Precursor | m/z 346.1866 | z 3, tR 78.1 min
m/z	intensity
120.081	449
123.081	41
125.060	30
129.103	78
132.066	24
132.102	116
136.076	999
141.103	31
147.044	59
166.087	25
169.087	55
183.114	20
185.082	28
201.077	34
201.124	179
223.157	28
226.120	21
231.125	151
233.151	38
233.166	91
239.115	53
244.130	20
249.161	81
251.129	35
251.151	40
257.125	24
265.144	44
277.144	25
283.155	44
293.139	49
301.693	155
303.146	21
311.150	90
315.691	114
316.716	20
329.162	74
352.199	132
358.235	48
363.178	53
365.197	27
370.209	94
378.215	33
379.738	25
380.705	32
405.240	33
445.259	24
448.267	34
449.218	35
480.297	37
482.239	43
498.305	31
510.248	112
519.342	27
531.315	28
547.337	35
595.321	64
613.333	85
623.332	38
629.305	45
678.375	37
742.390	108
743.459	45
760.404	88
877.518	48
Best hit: YLFDKHTL
Chance of being right: 99%
Alternatives: nothing close
Molecular formula: C50H73N11O13 | Matched intensity: 51% | Bonds covered: 6 of 7 | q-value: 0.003
Fragment assignments:
120.081	449	F immonium
123.081	41	n/a
125.060	30	n/a
129.103	78	n/a
132.066	24	n/a
132.102	116	y1
136.076	999	Y immonium
141.103	31	n/a
147.044	59	n/a
166.087	25	n/a
169.087	55	n/a
183.114	20	n/a
185.082	28	n/a
201.077	34	n/a
201.124	179	n/a
223.157	28	n/a
226.120	21	n/a
231.125	151	n/a
233.151	38	y2
233.166	91	n/a
239.115	53	HT internal
244.130	20	DK internal
249.161	81	a2
251.129	35	n/a
251.151	40	n/a
257.125	24	n/a
265.144	44	n/a
277.144	25	n/a
283.155	44	n/a
293.139	49	n/a
301.693	155	n/a
303.146	21	n/a
311.150	90	n/a
315.691	114	n/a
316.716	20	n/a
329.162	74	n/a
352.199	132	y3-H2O
358.235	48	n/a
363.178	53	n/a
365.197	27	n/a
370.209	94	y3
378.215	33	n/a
379.738	25	n/a
380.705	32	y6^2+
405.240	33	n/a
445.259	24	n/a
448.267	34	n/a
449.218	35	n/a
480.297	37	y4-H2O
482.239	43	DKHT internal
498.305	31	y4
510.248	112	n/a
519.342	27	n/a
531.315	28	n/a
547.337	35	n/a
595.321	64	y5-H2O
613.333	85	y5
623.332	38	n/a
629.305	45	n/a
678.375	37	n/a
742.390	108	y6-H2O
743.459	45	n/a
760.404	88	y6
877.518	48	n/a

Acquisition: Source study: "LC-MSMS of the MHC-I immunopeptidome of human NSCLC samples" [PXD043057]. This sample is of Homo sapiens origin. Recorded for this sample: material: lung tumor tissue; clinical group: non-small cell lung carcinoma; extract: MHC class I immunoprecipitation (W6/32), eluted peptides. Proteolytic digestion was not part of the sample preparation. Source instrument: orbitrap.